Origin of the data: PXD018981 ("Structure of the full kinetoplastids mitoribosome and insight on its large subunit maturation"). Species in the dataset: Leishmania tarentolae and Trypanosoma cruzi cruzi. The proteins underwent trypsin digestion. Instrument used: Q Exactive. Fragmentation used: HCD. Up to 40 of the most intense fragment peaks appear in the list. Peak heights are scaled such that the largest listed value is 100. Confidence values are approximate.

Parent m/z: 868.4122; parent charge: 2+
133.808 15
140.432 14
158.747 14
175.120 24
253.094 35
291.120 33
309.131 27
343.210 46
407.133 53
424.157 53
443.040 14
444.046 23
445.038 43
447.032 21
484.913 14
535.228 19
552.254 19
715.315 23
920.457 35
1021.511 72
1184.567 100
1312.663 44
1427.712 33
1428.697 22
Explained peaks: 175.12 (y1 +R) | 343.21 (y3 +PA) | 920.46 (y8) | 1021.51 (y9 +T) | 1184.57 (y10 +Y) | 1312.66 (y11 +K) | 1427.71 (y12 +D) | 309.13 (b3 +GNH) | 424.16 (b4 +D) | 552.25 (b5 +K) | 715.32 (b6 +Y) | 291.12 (b3-H2O) | 407.13 (b4-NH3) | 535.23 (b5-NH3) | 253.09 (int(HD))
Peptide: GNHDKYTYNQATPAR
ID confidence: very high, 99%
Runners-up: none found
Modified residues: none; Theoretical neutral mass: 1734.8074 Da; Precursor mass error: +1.4 ppm; Intensity explained: 77%; Backbone bonds with an ion: 7 of 14; Protein: Uncharacterized protein (LtaPh_0301400, A0A640KCN9); Position in protein: 53-67; Species: Leishmania tarentolae; Neutral mass: 1734.810 Da